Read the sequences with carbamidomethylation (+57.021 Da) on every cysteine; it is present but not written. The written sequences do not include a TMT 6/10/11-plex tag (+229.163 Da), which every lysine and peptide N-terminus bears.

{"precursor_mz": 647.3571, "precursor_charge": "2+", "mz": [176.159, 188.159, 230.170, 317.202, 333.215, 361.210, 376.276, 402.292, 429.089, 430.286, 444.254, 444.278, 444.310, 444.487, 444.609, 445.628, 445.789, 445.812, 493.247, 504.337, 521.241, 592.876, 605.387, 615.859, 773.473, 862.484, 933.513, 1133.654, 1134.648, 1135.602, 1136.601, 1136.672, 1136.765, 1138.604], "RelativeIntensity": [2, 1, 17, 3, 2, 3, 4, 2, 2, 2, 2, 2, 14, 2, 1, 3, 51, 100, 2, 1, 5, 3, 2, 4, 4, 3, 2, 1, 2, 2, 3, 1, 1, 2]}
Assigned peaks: {"cleaved tag": 230.170, "a1": 333.215, "b1": 361.210, "y1": 376.276, "a2": 493.247, "y2": 504.337, "b2": 521.241, "y3": 605.387, "y5": 773.473, "y6": 933.513}
Call: MCPATQK
Confidence: probable, 90%
Elemental formula: C49[13C]8H98N12[15N]2O15S2
Calculated monoisotopic mass: 1292.6987 Da
Backbone bonds with an ion: 5 of 6
Source protein: Pinin (Pnn, D3ZAY8)
Position in protein: 248-254
Taxon: Rattus norvegicus
Neutral mass: 1292.700 Da
Order not fixed by the main ion series: P3-A4

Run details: Source organism: Rattus norvegicus. The sample: strain: INS-1E; material: cell lysate; medium: Krebs-Ringer bicarbonate HEPES buffer; multiplexed conditions: high glucose 16.7 mM and low glucose 2.5 mM at 5, 30 and 60 min. The digest was prepared with trypsin. These spectra were measured on LTQ Orbitrap Elite.